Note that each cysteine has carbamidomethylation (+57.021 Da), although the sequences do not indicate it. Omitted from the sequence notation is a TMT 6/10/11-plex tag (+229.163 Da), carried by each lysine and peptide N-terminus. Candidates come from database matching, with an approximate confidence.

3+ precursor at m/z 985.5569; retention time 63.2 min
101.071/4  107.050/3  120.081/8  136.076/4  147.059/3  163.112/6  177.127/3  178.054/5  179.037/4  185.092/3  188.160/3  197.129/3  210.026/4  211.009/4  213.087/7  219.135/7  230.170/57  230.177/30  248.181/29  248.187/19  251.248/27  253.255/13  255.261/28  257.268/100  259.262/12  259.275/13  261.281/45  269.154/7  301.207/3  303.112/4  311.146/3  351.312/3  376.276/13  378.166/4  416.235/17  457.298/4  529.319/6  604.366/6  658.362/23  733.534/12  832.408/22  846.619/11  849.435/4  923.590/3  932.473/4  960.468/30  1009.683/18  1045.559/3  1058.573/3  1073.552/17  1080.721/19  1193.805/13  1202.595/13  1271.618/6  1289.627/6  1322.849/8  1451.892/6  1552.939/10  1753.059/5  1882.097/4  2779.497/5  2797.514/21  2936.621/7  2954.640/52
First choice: TDLEMQIESLNEELAYLKK (high)
Modifications: only the fixed ones
Chemical formula: C123[13C]12H223N26[15N]3O41S
Precursor error: +6.7 ppm
Cleavages seen: 8 of 18
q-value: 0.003
Stretches of unproven order: T1-N11
Fragment matches:
- 376.276: y1
- 733.534: y2
- 846.619: y3
- 1009.683: y4
- 1080.721: y5
- 1193.805: y6
- 1322.849: y7
- 1451.892: y8
- 2954.640: precursor
- 101.071: immonium Q
- 136.076: immonium Y
- 230.170: whole tag

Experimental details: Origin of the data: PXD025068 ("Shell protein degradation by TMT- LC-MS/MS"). Source species: Spondylus gaederopus. Conditions of this sample: material: shell powder; extract: intracrystalline proteins, acid-soluble and acid-insoluble matrix combined; treatment: artificial ageing by heating at 110 °C; tmt channels: heating times 0, 1, 2, 4, 8, 16, 24, 48, 96, 240 h plus blank. The protease here was trypsin. Source instrument: Q Exactive HF.